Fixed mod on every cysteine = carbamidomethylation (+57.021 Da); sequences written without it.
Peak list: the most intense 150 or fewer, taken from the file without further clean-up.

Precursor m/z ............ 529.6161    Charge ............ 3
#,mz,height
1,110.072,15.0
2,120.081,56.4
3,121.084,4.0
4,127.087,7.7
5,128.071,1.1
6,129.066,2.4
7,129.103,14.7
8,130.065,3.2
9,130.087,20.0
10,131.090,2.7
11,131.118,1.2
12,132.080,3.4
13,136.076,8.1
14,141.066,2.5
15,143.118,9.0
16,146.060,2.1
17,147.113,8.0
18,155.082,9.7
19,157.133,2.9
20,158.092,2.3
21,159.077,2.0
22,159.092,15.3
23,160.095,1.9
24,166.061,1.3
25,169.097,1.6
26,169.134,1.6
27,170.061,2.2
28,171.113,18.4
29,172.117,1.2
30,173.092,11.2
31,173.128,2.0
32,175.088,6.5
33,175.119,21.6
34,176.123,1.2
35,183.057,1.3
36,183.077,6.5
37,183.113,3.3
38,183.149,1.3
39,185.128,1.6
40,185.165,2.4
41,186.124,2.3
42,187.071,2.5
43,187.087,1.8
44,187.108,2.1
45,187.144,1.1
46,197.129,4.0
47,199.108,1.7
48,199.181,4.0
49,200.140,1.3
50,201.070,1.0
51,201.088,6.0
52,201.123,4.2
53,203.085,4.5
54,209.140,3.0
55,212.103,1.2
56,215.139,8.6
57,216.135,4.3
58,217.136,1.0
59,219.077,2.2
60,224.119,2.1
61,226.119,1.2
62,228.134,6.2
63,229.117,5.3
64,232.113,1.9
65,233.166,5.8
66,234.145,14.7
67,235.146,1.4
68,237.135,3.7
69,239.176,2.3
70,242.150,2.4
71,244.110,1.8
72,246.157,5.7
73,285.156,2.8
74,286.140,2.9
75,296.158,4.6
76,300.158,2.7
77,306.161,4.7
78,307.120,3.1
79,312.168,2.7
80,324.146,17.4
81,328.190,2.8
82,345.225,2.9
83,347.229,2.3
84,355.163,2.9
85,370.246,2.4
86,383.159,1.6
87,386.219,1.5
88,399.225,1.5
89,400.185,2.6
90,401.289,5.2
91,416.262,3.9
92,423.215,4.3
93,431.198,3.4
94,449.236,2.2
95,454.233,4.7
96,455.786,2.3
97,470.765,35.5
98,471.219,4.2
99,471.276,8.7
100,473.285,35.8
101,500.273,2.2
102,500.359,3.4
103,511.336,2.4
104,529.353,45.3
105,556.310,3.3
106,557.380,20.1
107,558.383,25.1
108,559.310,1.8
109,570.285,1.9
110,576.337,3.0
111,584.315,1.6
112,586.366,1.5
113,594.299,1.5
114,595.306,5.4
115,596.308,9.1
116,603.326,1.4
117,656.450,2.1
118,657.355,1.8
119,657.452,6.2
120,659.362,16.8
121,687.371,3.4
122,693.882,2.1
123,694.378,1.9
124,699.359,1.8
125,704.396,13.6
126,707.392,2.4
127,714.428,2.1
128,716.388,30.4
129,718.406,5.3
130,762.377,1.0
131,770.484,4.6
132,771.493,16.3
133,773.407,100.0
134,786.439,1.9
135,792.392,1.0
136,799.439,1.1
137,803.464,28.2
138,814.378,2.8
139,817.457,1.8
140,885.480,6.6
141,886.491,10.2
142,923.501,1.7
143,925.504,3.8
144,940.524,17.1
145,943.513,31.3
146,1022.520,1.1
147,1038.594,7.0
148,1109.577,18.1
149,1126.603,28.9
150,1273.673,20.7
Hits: {"EALFWHVQQTLSK": "99%"}
Mass error: +0.8 ppm
Matched intensity: 35%
Bonds covered: 11 of 12
Observed mass: 1585.826 Da
Order not fixed by the main ion series: E1-A2
Peak identities: 110.072 Imm-H, 120.081 Imm-F, 121.084 Imm-F isotope, 129.103 y1-H2O, 130.087 y1-NH3, 131.090 y1-NH3 isotope, 147.113 y1, 159.092 Imm-W, 160.095 Imm-W isotope, 173.092 a2, 183.077 b2-H2O, 201.088 b2, 216.135 y2-H2O, 234.145 y2, 235.146 y2 isotope, 296.158 b3-H2O, 347.229 y3, 423.215 internal-WHV, 470.765 y8++, 471.219 internal-FWH, 559.310 y5-NH3, 570.285 b9++, 576.337 y5, 687.371 y6-NH3, 693.882 y11++, 694.378 y11++ isotope, 704.396 y6, 786.439 y7-NH3, 803.464 y7, 923.501 y8-NH3, 940.524 y8, 1109.577 y9-NH3, 1126.603 y9, 1273.673 y10

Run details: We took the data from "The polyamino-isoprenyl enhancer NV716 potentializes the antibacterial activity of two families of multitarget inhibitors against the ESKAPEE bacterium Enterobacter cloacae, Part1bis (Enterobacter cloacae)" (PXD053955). The sample derives from Enterobacter cloacae. Recorded for this sample: strain: ATCC 23355; material: cell lysate; extract: streptavidin enrichment of click-labelled proteins. The peptides come from proteins digested with trypsin. Recorded on Q Exactive Plus. The peak lists were processed by MaxQuant, which moves fragments of known charge to their 1+ m/z.